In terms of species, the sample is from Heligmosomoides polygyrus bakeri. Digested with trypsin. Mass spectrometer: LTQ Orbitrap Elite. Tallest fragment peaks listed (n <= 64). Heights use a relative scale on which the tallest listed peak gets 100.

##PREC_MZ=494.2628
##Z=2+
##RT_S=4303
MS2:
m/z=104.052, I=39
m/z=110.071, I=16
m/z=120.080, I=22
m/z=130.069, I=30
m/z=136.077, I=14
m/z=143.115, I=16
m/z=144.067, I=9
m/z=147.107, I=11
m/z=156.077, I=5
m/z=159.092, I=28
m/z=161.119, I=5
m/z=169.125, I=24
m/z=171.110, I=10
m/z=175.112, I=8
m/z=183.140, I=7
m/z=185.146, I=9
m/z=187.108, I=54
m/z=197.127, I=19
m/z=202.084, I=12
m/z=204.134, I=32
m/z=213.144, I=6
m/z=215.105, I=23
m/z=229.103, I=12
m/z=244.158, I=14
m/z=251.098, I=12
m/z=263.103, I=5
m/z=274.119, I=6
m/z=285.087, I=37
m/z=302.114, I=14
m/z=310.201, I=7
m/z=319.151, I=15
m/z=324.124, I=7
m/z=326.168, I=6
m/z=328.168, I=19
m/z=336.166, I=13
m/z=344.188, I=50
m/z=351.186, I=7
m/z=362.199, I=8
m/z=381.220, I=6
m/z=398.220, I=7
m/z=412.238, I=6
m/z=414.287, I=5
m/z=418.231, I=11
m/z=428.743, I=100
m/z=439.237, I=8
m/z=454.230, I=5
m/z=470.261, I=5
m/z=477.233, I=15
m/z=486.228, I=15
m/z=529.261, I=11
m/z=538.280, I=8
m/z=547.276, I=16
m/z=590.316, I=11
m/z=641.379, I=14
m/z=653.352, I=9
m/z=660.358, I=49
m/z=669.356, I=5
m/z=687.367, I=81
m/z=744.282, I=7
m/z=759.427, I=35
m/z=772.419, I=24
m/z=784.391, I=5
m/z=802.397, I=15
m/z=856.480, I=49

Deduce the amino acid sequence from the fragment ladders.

The neutral mass calculated from the precursor m/z 494.2628 and charge 2+ is 986.511 Da.

From a start of water plus a proton (19.018), the y ions read from the C-terminal end:
y2 204.134: +185.116 = possibly G + K (order not shown)
y4 418.231: +214.097 = possibly D + V (order not shown)
y5 547.276: +129.045 = E
y6 660.358: +113.082 = L/I
y7 759.427: +99.069 = V
y8 856.480: +97.053 = P
The whole peptide (MH+) lies 131.04 above the last y ion, matching M

b series, N-terminal end first, starting from the mass of a proton (1.007):
b2 229.103: +228.096 = possibly D + L/I, or E + V, or M + P, or N + N (order not shown)
b3 328.168: +99.065 = V
b ion 669.356: +341.188 = a stretch of undetermined residues
b ion 784.391: +115.035 = D
How far from the last b ion to MH+ minus water? 185.12 = possibly G + K (order not shown)

b 669.356 plus y 418.231 differs from the neutral mass plus two protons by 99.06 = V

So far the sequence reads MPVLEVD[185.116], with masses in place of the unread parts. Leu and Ile weigh the same, so both are written L.

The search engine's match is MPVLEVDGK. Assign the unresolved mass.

185.116 Da is GK, whose residues add up to 185.116.
The whole peptide comes to 986.511 Da, against 986.511 measured.

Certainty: 0.99
Peak identities: 104.052 (immonium M), 187.108 (y2-NH3), 204.134 (y2), 229.103 (b2), 328.168 (b3), 418.231 (y4), 428.743 (y8++), 529.261 (y5-H2O), 547.276 (y5), 653.352 (PVLEVD internal), 660.358 (y6), 669.356 (b6), 759.427 (y7), 784.391 (b7), 856.480 (y8)